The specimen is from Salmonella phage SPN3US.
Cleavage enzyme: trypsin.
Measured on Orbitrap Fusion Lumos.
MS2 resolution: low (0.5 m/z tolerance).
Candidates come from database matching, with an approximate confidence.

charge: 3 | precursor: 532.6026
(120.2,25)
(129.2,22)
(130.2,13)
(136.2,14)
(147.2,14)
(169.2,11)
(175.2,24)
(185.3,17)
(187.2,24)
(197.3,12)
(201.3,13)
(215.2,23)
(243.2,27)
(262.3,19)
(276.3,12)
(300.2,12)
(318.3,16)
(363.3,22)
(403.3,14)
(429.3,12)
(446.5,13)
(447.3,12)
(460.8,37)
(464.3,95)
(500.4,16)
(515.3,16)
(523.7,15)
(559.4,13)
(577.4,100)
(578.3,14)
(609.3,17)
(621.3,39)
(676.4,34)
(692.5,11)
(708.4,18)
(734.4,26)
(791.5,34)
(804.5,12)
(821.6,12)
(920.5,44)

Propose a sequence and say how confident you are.
M[Oxidation]KETDIADVLTSTR
Confidence: very high

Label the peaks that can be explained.
577.4  y5
464.3  y4
920.5  b8
621.3  b5
460.8  b8(2+)
791.5  y7
676.4  y6
734.4  b6
120.2  a1
175.2  y1
363.3  y3
403.3  b7(2+)
578.3  y5 M+1
559.4  y5-18
276.3  y2

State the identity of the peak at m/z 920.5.
That peak, m/z 920.5, is b8: the first 8 residues (MKETDIAD), charge 1+.

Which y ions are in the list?
y1, y2, y3, y4, y5, y6 and y7.